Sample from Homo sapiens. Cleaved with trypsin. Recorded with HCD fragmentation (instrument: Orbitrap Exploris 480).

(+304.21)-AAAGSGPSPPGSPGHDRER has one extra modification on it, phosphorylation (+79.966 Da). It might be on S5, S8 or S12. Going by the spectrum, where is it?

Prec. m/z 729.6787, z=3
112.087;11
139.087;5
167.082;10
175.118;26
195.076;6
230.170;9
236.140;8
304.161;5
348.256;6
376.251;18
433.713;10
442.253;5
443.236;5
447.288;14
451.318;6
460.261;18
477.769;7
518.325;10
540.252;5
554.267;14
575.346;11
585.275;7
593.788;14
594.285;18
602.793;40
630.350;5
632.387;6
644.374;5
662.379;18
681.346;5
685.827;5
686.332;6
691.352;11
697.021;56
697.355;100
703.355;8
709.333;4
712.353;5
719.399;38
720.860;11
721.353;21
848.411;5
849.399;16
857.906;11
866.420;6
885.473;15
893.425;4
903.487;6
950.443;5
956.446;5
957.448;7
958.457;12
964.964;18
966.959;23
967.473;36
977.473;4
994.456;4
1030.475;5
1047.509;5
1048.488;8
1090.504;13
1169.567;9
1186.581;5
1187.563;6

S8 is the modified position, so the peptide reads (+304.21)-AAAGSGPS(+79.97)PPGSPGHDRER. When tested against b5 at 662.379 and b6 at 719.399, the placement at S8 holds and the placement at S5 does not. Localization to S8 is in line with y10²⁺ at 554.267 and y11²⁺ at 602.793; localization to S12 is not.

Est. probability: 95%
Fragment annotation:
175.118 y1
304.161 y2
460.261 y3
712.353 y5
866.420 y7
433.713 y7²⁺
554.267 y10²⁺
602.793 y11²⁺
376.251 b1
447.288 b2
518.325 b3
575.346 b4
662.379 b5
719.399 b6
442.253 y3-H2O
443.236 y3-NH3
848.411 y7-H2O
849.399 y7-NH3
1090.504 y10-NH3
1187.563 y11-NH3
593.788 y11-H2O²⁺
594.285 y11-NH3²⁺
685.827 y13-H3PO4²⁺
644.374 b5-H2O
885.473 b8-H3PO4
348.256 a1
697.021 prec-H3PO4³⁺
112.087 imm R-NH3
686.332 y13-H3PO4²⁺ M+1
697.355 prec-H3PO4³⁺ M+1